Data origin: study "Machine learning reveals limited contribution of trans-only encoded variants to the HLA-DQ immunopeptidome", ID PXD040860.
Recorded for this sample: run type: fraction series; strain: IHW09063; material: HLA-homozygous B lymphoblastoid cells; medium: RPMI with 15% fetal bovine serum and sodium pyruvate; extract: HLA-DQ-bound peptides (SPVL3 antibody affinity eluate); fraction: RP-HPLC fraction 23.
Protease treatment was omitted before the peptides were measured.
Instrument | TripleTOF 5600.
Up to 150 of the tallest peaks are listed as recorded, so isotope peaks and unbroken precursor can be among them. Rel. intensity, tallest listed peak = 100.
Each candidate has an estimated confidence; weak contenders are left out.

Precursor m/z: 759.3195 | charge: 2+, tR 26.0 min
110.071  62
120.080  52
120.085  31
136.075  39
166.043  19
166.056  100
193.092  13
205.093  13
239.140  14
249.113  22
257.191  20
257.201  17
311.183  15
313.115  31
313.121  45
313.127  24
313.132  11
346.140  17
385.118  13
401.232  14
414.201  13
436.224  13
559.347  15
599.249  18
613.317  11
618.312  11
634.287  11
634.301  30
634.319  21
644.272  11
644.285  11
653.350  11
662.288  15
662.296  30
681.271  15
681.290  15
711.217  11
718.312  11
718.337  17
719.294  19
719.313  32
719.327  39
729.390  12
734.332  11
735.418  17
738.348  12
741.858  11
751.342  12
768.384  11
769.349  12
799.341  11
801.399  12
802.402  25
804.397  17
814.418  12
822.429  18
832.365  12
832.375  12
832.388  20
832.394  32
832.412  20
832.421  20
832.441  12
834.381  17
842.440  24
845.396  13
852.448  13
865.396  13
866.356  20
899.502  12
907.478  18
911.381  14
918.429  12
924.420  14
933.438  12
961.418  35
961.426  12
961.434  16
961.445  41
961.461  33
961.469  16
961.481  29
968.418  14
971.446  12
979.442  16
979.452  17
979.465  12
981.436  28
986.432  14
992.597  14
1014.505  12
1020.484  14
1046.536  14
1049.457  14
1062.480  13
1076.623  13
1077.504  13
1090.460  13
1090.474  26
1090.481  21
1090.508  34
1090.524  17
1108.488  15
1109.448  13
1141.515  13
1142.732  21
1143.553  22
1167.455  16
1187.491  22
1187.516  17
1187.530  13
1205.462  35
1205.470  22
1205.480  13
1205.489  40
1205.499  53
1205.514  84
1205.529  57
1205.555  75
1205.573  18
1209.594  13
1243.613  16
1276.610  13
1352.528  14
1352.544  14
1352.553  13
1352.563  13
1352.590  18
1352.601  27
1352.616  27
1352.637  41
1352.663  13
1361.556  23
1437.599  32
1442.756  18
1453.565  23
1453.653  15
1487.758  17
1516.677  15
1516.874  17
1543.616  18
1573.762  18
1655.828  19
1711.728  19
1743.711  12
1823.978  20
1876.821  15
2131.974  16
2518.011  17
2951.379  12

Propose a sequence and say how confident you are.
[-17.0265]-QDLGQHGLEEDFM[+15.9949]
Estimated confidence: 99%
Competing matches: none close

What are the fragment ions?
110.071,imm(H)
120.080,imm(F)
166.056,y1
313.121,y2
414.201,internal-DLGQ
436.224,internal-LGQH
634.287,a6
644.272,b6-H2O
662.288,b6
719.313,b7
804.397,a8
832.394,b8
933.438,a9
961.434,b9
1062.480,a10
1090.481,b10
1187.491,b11-H2O
1205.514,b11
1352.563,b12

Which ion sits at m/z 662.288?
The peak at m/z 662.288 comes from b6, that is, the first 6 residues (QDLGQH), charge 1+.

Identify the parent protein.
Serglycin (SRGN, P10124), residues 145 to 157.

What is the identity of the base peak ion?
The peak at m/z 166.056 is assigned to y1, which represents the last residue (M), charge 1+.

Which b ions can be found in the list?
b6, b7, b8, b9, b10, b11 and b12.